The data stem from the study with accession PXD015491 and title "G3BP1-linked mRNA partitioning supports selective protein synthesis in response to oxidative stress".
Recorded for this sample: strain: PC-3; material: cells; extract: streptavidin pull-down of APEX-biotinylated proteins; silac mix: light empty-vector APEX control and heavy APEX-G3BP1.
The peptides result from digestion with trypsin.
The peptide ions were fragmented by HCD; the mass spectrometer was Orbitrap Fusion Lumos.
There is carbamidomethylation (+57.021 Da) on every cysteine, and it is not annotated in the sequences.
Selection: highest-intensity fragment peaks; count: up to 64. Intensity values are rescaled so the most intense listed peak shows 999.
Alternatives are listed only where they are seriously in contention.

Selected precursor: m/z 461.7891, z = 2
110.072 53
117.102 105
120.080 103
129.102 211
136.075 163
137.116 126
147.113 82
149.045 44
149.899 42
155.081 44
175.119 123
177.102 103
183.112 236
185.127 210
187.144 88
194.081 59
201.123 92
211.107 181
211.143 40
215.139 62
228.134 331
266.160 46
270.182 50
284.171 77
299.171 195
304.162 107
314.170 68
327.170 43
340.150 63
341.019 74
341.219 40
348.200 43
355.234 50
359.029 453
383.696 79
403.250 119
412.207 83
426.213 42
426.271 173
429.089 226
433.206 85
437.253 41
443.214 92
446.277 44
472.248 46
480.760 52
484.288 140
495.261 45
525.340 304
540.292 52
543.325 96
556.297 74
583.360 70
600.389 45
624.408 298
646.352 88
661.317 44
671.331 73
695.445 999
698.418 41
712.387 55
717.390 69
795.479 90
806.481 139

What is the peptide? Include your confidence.
VQAVVAVAR[+10.0083]
Probability: 0.99

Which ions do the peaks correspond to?
y1 = 185.127; y3 = 355.234; y4 = 426.271; y5 = 525.340; y6 = 624.408; y7 = 695.445; b2 = 228.134; b3 = 299.171; y8-NH3 = 806.481; b2-NH3 = 211.107; int AVV = 270.182; int AVVA = 341.219